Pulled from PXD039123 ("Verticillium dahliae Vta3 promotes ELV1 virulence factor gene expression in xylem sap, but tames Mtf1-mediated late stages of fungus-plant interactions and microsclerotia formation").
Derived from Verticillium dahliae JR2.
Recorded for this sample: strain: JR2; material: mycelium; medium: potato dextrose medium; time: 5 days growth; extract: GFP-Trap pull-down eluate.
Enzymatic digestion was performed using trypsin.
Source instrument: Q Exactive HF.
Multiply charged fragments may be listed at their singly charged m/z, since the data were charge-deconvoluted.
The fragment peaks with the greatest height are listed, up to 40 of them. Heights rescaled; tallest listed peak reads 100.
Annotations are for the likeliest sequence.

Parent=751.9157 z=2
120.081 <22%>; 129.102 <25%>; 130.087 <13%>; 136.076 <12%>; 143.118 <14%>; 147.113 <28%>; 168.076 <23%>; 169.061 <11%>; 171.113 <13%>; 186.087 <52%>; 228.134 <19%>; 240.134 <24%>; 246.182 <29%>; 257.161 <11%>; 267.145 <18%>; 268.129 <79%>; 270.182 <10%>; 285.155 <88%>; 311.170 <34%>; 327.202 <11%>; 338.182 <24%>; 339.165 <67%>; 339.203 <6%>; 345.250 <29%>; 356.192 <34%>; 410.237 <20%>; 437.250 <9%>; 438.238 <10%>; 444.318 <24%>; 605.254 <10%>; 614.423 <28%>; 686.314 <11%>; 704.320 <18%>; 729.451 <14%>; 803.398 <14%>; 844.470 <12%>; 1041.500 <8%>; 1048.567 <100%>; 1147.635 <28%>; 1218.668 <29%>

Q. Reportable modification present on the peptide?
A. No, there is none to report.

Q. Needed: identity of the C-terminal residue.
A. K (lysine).

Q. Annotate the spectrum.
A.
mz,ion
120.081,imm. F
129.102,y1-H2O
130.087,y1-NH3
143.118,internal VA-CO
147.113,y1
168.076,b2-H2O
169.061,b2-NH3
171.113,internal VA
186.087,b2
228.134,internal GVA
246.182,y2
257.161,a3
267.145,b3-H2O
268.129,b3-NH3
270.182,internal VAV
285.155,b3
327.202,internal GVAV
338.182,b4-H2O
339.165,b4-NH3
345.250,y3
356.192,b4
437.250,b5-H2O
438.238,b5-NH3
444.318,y4
614.423,y6
729.451,y7
844.470,y8
1041.500,b11-H2O
1048.567,y10
1147.635,y11
1218.668,y12

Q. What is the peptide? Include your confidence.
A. QGVAVGFDDGLVVVK 99%